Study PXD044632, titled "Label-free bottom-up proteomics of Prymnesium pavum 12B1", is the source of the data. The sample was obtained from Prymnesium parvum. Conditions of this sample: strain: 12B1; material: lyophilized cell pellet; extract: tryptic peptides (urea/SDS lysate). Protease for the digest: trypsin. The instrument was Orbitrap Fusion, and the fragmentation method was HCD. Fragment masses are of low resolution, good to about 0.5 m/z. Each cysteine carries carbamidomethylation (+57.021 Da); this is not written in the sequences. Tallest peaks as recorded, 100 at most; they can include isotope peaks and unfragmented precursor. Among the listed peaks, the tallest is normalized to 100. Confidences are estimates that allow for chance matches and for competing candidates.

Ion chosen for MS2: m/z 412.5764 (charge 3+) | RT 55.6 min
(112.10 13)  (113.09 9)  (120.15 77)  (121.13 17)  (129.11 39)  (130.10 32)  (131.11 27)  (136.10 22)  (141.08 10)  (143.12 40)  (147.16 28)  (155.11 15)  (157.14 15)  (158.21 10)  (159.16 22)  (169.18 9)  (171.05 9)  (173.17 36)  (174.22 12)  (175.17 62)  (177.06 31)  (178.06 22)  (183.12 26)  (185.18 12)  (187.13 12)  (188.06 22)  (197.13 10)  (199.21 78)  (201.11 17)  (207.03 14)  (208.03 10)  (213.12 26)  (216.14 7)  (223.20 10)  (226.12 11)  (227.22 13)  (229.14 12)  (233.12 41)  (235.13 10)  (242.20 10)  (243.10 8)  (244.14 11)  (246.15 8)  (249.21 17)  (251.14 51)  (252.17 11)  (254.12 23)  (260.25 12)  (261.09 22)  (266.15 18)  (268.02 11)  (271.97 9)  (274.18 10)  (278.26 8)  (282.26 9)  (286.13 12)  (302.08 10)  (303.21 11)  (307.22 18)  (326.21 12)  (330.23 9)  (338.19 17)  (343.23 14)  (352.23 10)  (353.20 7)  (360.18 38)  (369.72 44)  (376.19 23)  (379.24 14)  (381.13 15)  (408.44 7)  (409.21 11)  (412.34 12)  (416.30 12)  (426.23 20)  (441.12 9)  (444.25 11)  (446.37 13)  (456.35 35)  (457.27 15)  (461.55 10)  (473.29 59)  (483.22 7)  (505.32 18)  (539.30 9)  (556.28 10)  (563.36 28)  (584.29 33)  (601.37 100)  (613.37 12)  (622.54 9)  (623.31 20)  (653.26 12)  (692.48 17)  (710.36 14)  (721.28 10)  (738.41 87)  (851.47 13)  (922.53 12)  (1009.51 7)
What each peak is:
- y1-H2O+, 157.14
- y1+, 175.17
- a2+, 199.21
- b2+, 227.22
- y2-NH3+ or a3+, 286.13
- y2+, 303.21
- y3+, 360.18
- y6++, 369.72
- y7++, 426.23
- y4+, 473.29
- y9++, 505.32
- y5+, 601.37
- y6+, 738.41
- y7+, 851.47
- y8+, 922.53
- y9+, 1009.51
Candidates:
* ILSALHQLGQR | 99%
Mods: none; Molecular formula: C54H94N18O15; Monoisotopic mass: 1234.7146 Da; Error: -5.8 ppm; Explained intensity: 29%; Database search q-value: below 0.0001; From protein: FAD-binding PCMH-type domain-containing protein (AB1Y20_008500, A0AB34ITA4); Position in protein: 69-79; Order taken from the database: none